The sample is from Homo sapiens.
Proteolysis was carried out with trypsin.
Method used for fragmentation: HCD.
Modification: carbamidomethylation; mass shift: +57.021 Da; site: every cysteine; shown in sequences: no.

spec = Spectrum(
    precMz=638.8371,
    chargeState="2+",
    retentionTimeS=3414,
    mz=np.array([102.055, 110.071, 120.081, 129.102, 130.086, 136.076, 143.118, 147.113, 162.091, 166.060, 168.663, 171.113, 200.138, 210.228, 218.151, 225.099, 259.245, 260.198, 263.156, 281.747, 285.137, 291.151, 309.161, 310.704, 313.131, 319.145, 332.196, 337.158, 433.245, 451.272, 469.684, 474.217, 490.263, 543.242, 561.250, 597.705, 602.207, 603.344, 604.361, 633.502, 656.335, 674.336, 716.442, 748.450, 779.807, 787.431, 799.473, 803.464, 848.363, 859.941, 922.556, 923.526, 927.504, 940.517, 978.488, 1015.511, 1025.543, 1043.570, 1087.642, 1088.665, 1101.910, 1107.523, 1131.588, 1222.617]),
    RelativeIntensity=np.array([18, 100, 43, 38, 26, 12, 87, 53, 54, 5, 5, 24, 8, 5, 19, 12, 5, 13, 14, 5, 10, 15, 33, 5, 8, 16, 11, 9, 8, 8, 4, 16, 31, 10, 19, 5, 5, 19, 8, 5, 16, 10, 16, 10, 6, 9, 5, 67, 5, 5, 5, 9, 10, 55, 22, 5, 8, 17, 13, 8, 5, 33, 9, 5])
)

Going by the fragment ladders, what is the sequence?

The 2+ precursor ion, m/z 638.8371, has neutral mass 1275.660 Da.

y ladder (C-terminus first), start = water + proton (19.018):
y1 147.113: +128.095 = K
y2 218.151: +71.038 = A
y3 332.196: +114.045 = N
y4 433.245: +101.049 = T
y5 490.263: +57.018 = G
y6 603.344: +113.081 = L/I
y7 716.442: +113.098 = L/I
y8 803.464: +87.022 = S
y9 940.517: +137.053 = H
From the last y ion to the intact peptide (MH+): 336.15 = residues left unassigned

Series: b; read from: N-terminus; start: a proton (1.007):
b? 337.158: +336.151 = residues left unassigned
b? 474.217: +137.059 = H
b? 561.250: +87.033 = S
b? 674.336: +113.086 = L/I
b? 787.431: +113.095 = L/I

Partial sequence: [336.151]HSLLGTNAK. Each L may be isoleucine.

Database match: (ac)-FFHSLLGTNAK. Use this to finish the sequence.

(ac)-FF weighs 336.147, for the gap of 336.151.
The peptide's calculated mass is 1275.661 Da.

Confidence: high, 99%
Fragment annotation: 110.07 [H immonium], 143.12 [int(LG-CO)], 803.46 [y8], 940.52 [y9], 162.09 [a1], 147.11 [y1], 120.08 [F immonium], 129.10 [y1-H2O], 309.16 [a2], 490.26 [y5], 130.09 [y1-NH3], 171.11 [int(LG)], 218.15 [y2], 561.25 [b4], 603.34 [y6], 474.22 [b3], 656.34 [b5-H2O], 319.15 [b2-H2O], 716.44 [y7], 225.10 [int(HS)], 332.20 [y3], 285.14 [int(FH)], 543.24 [b4-H2O], 674.34 [b5], 787.43 [b6], 337.16 [b2], 433.25 [y4], 451.27 [int(HSLL)]